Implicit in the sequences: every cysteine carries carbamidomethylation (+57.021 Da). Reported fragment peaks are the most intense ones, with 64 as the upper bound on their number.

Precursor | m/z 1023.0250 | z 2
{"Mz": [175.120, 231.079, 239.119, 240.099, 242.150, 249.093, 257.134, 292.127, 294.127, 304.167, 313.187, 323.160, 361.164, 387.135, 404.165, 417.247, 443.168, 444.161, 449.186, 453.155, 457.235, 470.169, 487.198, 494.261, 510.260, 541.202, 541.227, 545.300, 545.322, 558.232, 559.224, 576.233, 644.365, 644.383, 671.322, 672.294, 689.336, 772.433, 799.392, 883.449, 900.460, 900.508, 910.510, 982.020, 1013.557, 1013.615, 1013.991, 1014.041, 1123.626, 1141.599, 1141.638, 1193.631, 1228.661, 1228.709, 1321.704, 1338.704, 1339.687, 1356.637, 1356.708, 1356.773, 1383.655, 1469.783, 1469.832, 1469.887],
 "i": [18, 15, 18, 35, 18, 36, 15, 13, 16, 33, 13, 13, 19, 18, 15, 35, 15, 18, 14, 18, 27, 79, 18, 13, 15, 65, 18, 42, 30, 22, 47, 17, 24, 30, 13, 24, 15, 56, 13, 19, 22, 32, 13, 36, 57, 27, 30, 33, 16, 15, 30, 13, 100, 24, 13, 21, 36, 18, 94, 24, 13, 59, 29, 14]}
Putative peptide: QQM[Oxidation]TALQSQLQQVQLER - 0.99
Mods: oxidation on M3
Molecular formula: C84H145N27O30S
Calculated monoisotopic mass: 2044.0371 Da
Precursor error: -0.8 ppm
Matched intensity: 55%
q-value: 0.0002
From protein: Golgin subfamily A member 3 (Golga3, P55937)
Protein's organism: Mus musculus
Measured neutral mass: 2044.035 Da
Fragment ions:
m/z 175.12: y1
m/z 231.08: M[Oxidation]T-H2O internal
m/z 240.10: b2-NH3
m/z 242.15: LQ internal
m/z 249.09: M[Oxidation]T internal
m/z 304.17: y2
m/z 313.19: ALQ internal
m/z 387.14: b3-NH3
m/z 404.17: b3
m/z 417.25: y3
m/z 487.20: b4-H2O
m/z 545.30: y4
m/z 558.23: b5-H2O
m/z 559.22: b5-NH3
m/z 644.37: y5
m/z 671.32: b6-H2O
m/z 672.29: b6-NH3
m/z 689.34: b6
m/z 772.43: y6
m/z 799.39: b7-H2O
m/z 883.45: y7-NH3
m/z 1013.56: y8
m/z 1123.63: y9-H2O
m/z 1141.64: y9
m/z 1228.66: y10
m/z 1338.70: y11-H2O
m/z 1339.69: y11-NH3
m/z 1356.71: y11
m/z 1383.66: b12-H2O
m/z 1469.78: y12

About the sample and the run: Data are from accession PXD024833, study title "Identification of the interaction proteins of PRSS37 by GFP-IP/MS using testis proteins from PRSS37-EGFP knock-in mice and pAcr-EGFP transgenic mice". Sample origin: Mus musculus. Conditions of this sample: material: testis; genotype: PRSS37-EGFP knock-in heterozygous; extract: anti-GFP immunoprecipitation. Protein digestion was performed with trypsin. The measurements were made on TripleTOF 5600.